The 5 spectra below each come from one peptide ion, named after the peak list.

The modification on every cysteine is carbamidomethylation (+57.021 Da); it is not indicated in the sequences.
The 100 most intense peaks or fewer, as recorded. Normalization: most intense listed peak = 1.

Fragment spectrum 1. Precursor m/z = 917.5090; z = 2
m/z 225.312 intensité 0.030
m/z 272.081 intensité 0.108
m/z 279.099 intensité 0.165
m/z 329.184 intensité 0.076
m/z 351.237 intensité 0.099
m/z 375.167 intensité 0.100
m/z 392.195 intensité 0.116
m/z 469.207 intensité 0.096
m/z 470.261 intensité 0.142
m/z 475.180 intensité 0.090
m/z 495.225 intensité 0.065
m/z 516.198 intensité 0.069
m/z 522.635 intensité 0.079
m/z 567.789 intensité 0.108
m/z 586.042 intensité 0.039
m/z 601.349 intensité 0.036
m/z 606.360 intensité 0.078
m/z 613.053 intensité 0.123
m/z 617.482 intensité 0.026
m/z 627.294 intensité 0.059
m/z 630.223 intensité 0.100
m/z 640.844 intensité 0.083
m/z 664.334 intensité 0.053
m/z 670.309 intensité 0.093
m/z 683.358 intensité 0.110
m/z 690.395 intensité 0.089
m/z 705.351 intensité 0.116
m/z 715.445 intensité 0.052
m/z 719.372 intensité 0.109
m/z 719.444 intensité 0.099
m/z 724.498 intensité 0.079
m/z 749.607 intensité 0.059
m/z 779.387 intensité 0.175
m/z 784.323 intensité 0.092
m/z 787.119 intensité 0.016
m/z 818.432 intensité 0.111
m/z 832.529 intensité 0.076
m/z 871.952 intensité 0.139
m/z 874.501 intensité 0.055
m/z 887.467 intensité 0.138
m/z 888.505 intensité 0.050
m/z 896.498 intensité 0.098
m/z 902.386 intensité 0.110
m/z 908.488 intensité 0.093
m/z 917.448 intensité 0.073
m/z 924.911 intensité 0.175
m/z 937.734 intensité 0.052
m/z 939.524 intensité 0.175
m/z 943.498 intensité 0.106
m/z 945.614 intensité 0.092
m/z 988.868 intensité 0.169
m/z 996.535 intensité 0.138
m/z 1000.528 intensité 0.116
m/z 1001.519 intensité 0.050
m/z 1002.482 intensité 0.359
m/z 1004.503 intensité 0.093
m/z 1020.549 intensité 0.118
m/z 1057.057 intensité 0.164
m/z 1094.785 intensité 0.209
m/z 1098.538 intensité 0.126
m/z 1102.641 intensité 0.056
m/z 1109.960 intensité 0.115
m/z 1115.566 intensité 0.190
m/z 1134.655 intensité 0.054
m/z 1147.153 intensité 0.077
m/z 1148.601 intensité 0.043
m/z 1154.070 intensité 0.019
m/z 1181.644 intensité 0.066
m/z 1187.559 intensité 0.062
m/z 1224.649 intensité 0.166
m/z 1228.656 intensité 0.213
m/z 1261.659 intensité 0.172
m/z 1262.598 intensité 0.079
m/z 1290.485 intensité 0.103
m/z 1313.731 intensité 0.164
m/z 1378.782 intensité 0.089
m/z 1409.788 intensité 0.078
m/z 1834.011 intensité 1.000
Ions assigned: 495.225 = y4-17; 606.360 = b5; 683.358 = y11^2; 719.444 = b6; 832.529 = b7; 887.467 = y7; 908.488 = precursor-18^2; 1002.482 = y8; 1098.538 = y9-17; 1115.566 = y9; 1228.656 = y10; 1409.788 = b12; 1834.011 = precursor
First choice: ELLLHLIDYLVSSYR (90%)
Mods: none
Share of listed intensity explained: 30%
Protein's organism: Mus musculus
Measured neutral mass: 1833.003 Da
Stretches of unproven order: E1-L4, Y9-S12, S13-R15

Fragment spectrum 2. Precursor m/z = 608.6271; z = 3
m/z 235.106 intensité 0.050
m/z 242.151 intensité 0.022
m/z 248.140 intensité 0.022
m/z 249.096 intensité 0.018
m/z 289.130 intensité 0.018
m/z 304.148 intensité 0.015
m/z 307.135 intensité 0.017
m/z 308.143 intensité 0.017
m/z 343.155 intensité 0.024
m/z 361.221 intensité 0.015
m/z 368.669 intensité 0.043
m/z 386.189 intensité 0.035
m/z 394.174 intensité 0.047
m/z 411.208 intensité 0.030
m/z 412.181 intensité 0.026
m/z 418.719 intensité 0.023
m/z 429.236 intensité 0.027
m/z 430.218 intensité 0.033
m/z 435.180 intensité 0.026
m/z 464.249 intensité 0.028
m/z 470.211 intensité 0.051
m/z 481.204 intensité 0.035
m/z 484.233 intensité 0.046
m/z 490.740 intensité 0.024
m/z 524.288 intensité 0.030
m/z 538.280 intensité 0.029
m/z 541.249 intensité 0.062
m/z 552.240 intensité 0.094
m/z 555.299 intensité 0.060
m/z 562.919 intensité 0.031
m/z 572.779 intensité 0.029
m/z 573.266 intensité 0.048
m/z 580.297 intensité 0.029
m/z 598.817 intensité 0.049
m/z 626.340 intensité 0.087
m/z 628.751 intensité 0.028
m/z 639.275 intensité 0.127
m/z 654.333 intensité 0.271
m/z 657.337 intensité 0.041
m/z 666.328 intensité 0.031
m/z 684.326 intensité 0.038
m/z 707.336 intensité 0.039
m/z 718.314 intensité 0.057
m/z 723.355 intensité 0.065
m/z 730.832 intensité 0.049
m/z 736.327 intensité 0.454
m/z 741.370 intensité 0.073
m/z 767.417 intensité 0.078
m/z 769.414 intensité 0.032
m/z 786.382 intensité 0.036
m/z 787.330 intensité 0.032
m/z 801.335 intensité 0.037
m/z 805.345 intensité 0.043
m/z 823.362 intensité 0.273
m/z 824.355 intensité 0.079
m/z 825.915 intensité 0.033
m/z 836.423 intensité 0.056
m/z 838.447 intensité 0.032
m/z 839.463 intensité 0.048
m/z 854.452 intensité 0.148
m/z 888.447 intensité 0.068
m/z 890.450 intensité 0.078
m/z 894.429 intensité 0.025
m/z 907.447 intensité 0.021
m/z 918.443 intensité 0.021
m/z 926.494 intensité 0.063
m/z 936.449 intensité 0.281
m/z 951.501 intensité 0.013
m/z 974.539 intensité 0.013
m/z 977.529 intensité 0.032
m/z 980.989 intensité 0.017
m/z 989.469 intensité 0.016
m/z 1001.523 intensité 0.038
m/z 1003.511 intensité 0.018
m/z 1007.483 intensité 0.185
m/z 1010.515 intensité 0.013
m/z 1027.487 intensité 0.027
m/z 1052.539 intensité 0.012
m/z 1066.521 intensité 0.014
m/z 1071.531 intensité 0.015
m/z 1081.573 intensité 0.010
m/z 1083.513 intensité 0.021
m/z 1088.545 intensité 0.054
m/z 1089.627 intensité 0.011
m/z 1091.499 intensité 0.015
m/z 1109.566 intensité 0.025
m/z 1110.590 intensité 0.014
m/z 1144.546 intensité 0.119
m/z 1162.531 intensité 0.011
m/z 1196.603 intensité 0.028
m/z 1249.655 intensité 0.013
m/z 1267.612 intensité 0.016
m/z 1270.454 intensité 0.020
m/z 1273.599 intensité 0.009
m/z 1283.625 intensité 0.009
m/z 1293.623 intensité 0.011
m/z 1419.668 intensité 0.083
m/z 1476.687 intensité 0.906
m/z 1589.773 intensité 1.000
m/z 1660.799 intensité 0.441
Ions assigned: 235.106 = b2; 242.151 = int. ALG; 289.130 = y2-18; 368.669 = y7^2; 394.174 = y3; 412.181 = y8^2; 470.211 = int. GFQH; 481.204 = y4; 484.233 = int. FQHA; 552.240 = y5; 572.779 = y11^2; 639.275 = y6; 707.336 = b14-17^2; 718.314 = y7-18; 736.327 = y7; 786.382 = y15-18^2; 805.345 = y8-18; 823.362 = y8; 888.447 = b8; 918.443 = y9-18; 936.449 = y9; 989.469 = y10-18; 1001.523 = b9; 1007.483 = y10; 1071.531 = b10-17; 1088.545 = b10; 1144.546 = y11; 1419.668 = y13; 1476.687 = y14; 1589.773 = y15; 1660.799 = y16
First choice: YALGFQHALSPSASSCK (99%)
Mods: only the fixed ones
Share of listed intensity explained: 65%
Protein's organism: Mus musculus
Measured neutral mass: 1822.859 Da
Stretches of unproven order: F5-Q6, S15-K17

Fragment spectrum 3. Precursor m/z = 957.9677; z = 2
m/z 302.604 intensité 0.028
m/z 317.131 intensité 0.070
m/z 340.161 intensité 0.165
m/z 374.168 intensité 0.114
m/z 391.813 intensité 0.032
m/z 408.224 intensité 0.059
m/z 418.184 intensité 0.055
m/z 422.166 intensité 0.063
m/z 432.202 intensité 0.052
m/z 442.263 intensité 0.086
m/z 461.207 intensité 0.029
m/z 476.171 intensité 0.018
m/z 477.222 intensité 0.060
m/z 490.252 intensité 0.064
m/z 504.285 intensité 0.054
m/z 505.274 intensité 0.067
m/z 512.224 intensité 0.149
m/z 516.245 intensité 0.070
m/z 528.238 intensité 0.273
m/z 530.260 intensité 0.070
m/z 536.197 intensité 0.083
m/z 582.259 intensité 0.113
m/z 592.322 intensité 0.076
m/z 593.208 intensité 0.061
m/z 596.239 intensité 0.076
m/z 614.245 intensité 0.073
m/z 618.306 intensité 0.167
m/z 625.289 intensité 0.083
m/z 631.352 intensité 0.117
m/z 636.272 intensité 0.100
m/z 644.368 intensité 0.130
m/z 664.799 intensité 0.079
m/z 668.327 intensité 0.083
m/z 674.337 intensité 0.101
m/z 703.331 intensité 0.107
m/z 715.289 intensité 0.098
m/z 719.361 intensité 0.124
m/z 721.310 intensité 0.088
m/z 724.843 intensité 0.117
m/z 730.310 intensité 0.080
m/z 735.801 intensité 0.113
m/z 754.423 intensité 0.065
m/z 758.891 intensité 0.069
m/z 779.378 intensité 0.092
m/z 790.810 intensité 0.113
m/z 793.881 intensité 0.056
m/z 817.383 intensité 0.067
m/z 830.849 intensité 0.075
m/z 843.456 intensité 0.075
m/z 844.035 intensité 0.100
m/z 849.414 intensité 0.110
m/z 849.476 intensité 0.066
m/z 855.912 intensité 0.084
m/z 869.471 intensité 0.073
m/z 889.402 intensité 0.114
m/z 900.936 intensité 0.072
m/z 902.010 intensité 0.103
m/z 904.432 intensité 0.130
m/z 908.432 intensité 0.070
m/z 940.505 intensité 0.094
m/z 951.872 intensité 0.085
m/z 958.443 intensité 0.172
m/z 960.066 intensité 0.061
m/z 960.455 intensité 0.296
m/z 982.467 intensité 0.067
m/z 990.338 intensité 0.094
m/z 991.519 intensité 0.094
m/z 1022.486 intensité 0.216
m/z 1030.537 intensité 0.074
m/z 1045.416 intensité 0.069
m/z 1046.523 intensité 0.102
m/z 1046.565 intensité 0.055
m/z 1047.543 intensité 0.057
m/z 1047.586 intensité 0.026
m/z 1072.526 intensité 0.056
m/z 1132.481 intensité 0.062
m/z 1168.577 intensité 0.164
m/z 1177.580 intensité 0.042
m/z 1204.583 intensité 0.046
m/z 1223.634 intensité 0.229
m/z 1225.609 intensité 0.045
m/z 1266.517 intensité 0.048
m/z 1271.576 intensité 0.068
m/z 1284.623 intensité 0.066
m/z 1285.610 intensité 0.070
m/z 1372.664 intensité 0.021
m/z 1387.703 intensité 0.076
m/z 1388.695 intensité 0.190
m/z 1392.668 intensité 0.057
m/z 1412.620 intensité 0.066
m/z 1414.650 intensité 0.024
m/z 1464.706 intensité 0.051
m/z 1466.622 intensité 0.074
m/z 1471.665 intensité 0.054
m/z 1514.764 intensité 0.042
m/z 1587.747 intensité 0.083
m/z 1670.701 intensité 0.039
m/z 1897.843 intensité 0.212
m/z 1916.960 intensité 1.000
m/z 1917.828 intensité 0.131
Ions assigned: 490.252 = y4; 528.238 = b5; 625.289 = b6; 719.361 = y6; 1046.523 = y9; 1387.703 = y12
First choice: TSPNQPIMPMVTQSDLR (90%)
Mods: none
Share of listed intensity explained: 7%
Protein's organism: Mus musculus
Measured neutral mass: 1913.921 Da
Stretches of unproven order: T1-Q5, I7-M8, P9-V11, T12-Q13, S14-R17

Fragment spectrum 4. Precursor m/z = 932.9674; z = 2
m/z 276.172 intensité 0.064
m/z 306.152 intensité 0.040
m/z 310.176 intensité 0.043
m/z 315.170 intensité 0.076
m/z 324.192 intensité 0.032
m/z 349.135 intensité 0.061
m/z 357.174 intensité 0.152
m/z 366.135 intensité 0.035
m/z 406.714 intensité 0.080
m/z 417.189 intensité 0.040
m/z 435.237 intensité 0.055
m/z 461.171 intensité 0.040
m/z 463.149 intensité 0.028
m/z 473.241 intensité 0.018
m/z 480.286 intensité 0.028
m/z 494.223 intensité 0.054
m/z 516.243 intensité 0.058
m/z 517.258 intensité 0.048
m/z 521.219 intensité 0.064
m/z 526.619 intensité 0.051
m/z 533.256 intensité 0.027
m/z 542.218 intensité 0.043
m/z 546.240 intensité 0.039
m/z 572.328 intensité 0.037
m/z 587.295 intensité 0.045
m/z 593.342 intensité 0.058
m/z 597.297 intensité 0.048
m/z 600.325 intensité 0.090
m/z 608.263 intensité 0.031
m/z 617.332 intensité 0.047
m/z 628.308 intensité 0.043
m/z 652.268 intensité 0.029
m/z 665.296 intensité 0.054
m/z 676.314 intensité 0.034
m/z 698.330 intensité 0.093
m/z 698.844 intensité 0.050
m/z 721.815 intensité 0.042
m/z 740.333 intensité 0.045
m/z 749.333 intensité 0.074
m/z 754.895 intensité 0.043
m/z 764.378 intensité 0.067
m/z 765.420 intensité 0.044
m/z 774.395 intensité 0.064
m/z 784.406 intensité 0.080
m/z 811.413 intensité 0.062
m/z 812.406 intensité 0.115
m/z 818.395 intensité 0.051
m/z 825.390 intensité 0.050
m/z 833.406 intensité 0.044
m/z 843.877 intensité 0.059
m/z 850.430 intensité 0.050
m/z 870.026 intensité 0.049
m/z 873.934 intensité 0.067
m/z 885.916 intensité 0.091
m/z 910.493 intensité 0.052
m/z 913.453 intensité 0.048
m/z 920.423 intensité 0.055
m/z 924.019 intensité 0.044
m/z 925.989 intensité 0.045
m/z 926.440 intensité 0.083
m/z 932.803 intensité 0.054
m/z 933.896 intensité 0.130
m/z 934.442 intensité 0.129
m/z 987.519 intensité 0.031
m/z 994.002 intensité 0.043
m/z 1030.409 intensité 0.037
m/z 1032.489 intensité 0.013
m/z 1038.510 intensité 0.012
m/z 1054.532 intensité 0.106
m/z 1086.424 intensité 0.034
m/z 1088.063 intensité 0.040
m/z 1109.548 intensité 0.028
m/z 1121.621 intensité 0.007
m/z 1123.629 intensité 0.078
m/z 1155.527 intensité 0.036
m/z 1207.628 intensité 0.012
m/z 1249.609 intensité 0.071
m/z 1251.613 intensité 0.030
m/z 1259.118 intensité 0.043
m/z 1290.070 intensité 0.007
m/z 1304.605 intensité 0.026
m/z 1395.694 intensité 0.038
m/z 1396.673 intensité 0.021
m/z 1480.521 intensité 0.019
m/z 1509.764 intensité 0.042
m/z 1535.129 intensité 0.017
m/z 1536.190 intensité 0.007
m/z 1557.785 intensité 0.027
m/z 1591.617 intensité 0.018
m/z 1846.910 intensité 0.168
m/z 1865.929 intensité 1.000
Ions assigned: 310.176 = y2; 357.174 = b3; 473.241 = y3; 587.295 = y9-18^2; 617.332 = b5; 698.330 = y11^2; 754.895 = y12^2; 811.413 = b7; 1054.532 = y8; 1395.694 = y11
First choice: ENILFGHPLQENYYK (90%)
Mods: none
Share of listed intensity explained: 12%
Protein's organism: Mus musculus
Measured neutral mass: 1863.920 Da
Stretches of unproven order: E1-I3, G6-H7, P8-N12, Y14-K15

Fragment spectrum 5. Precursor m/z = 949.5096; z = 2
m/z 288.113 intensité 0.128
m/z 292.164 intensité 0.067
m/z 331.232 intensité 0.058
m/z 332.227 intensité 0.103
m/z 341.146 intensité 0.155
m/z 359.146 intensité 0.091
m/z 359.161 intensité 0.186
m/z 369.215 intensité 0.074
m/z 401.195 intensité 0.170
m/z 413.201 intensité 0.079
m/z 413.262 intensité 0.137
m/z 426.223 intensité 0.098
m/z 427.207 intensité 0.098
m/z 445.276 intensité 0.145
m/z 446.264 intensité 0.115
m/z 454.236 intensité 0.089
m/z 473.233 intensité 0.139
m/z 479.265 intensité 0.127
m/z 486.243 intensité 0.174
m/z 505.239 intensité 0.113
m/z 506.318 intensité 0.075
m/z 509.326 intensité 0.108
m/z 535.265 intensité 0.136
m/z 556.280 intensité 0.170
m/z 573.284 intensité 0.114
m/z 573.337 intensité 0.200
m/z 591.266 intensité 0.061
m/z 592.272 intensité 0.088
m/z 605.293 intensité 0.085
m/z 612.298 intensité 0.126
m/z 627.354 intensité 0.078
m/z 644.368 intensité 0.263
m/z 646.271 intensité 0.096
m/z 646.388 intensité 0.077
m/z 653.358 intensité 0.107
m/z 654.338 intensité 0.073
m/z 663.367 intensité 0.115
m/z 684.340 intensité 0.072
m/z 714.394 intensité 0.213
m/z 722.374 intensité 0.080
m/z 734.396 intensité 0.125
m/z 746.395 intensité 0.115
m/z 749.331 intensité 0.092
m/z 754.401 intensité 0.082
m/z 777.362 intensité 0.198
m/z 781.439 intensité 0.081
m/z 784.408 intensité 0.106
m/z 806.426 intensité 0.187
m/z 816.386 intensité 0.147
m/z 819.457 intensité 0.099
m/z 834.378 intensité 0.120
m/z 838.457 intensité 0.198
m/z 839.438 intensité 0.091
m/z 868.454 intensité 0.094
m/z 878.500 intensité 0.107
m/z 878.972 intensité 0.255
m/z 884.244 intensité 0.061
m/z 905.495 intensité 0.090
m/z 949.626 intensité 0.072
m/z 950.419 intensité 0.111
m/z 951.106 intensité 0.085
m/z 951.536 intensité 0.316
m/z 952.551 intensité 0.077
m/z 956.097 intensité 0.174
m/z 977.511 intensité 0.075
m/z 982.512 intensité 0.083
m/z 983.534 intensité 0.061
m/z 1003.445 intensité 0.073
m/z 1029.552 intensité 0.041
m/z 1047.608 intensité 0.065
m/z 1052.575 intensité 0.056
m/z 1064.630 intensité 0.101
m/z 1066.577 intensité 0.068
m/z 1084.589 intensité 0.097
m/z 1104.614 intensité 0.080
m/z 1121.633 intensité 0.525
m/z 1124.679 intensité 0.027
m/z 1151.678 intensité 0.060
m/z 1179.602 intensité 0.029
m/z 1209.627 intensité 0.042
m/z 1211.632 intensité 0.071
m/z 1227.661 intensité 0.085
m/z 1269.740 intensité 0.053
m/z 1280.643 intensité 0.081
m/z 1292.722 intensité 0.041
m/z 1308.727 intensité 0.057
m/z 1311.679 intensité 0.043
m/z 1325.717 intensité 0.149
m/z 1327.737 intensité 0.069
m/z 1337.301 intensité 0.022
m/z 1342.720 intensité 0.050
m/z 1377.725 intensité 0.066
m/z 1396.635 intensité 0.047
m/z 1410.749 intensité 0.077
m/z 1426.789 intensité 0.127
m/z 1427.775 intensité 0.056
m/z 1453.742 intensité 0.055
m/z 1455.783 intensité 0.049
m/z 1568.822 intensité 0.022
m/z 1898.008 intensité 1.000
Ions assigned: 331.232 = y3; 445.276 = y4; 573.337 = y5; 627.354 = y6-17; 644.368 = y6; 654.338 = b14-18^2; 784.408 = b16^2; 983.534 = y10-18; 1327.737 = y13; 1453.742 = b15; 1898.008 = precursor
First choice: EAAEGLRVATNAAAQNAIK (90%)
Mods: none
Share of listed intensity explained: 18%
Protein's organism: Mus musculus
Measured neutral mass: 1897.005 Da
Stretches of unproven order: E1-L6, R7-A13, A17-K19

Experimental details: Taxonomy: Mus musculus. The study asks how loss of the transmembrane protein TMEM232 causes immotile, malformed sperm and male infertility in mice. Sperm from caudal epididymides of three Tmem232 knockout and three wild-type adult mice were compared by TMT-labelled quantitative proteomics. Sperm lysed in 8 M urea with protease inhibitors, sonicated, BCA-quantified, trypsin-digested, TMT-labelled; UPLC coupled to timsTOF Pro; MaxQuant search against UniProt mouse. Digest: trypsin. Which instrument? timsTOF Pro. Charge deconvolution was applied to those fragments whose charge was readable.